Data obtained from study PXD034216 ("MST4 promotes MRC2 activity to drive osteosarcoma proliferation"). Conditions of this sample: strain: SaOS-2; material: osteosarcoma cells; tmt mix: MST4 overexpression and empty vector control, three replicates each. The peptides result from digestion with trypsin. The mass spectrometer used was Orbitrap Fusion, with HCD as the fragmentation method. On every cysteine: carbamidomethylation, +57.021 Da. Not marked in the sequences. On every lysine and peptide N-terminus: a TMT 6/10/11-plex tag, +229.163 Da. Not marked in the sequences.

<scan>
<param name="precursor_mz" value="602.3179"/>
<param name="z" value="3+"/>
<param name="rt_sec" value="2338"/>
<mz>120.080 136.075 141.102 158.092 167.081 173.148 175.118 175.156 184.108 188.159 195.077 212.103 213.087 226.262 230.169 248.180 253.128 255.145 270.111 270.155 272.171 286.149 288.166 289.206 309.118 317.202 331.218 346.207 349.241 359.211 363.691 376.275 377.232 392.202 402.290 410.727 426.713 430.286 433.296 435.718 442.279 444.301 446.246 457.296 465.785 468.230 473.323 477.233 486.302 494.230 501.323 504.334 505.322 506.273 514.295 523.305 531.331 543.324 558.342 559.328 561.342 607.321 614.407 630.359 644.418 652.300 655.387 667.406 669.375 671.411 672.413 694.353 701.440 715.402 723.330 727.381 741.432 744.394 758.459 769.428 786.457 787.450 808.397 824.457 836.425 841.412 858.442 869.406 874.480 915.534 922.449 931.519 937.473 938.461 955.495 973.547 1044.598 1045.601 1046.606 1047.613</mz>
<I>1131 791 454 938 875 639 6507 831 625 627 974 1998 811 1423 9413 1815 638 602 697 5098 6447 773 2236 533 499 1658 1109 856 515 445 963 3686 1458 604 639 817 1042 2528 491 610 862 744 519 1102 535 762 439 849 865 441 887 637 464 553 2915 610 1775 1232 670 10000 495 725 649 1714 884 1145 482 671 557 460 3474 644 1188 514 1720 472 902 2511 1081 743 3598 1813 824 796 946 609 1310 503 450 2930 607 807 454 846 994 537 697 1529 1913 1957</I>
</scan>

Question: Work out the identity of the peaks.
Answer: 175.118 (y1); 506.273 (y4); 607.321 (y5); 694.353 (y6); 808.397 (y7); 922.449 (y8); 317.202 (b1); 430.286 (b2); 559.328 (b3); 672.413 (b4); 786.457 (b5); 158.092 (y1-NH3); 442.279 (y4-CH4SO); 543.324 (y5-CH4SO); 630.359 (y6-CH4SO); 744.394 (y7-CH4SO); 858.442 (y8-CH4SO); 955.495 (y9-CH4SO); 769.428 (b5-NH3); 289.206 (a1); 402.290 (a2); 531.331 (a3); 644.418 (a4); 758.459 (a5); 230.169 (intact tag)

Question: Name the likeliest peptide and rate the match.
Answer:
1. SLELNPNNSTAM[Oxidation]LR (confidence 0.99)

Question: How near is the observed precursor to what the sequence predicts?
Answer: The calculated m/z equals 602.3190; accordingly, the error equals -1.8 ppm.